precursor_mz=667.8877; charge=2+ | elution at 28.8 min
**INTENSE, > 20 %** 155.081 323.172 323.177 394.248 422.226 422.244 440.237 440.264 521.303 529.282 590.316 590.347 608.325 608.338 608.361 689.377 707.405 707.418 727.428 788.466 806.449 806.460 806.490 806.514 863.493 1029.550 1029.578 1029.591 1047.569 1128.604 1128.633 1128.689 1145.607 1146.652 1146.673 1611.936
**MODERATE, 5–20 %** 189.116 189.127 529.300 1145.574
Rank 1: GPPVASVVVGPSVVA [0.98]
Monoisotopic mass: 1333.7606 Da
Matched intensity: 45%
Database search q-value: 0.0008
Protein: Alpha-2-HS-glycoprotein (AHSG, P12763)
Residues: 285-299
Protein's organism: Bos taurus
Order not fixed by the main ion series: G1-P2, P3-A5, S6-V7, P11-S12, V14-A15
Assigned peaks: 189.13 (y2), 529.30 (y6), 727.43 (y8), 155.08 (b2), 422.24 (b5), 608.34 (b7), 707.41 (b8), 806.49 (b9), 863.49 (b10), 1047.57 (b12), 1146.65 (b13), 788.47 (b9-H2O), 1029.58 (b12-H2O), 1128.63 (b13-H2O)

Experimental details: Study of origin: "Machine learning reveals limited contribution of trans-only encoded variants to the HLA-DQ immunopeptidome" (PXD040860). Sample: Homo sapiens. The sample: run type: fraction series; strain: IHW09052; material: HLA-homozygous B lymphoblastoid cells; medium: RPMI with 15% fetal bovine serum and sodium pyruvate; extract: HLA-DQ-bound peptides (SPVL3 antibody affinity eluate); fraction: RP-HPLC fraction 22. The spectra come from peptides that were not subjected to protease digestion. Note that the instrument was TripleTOF 5600.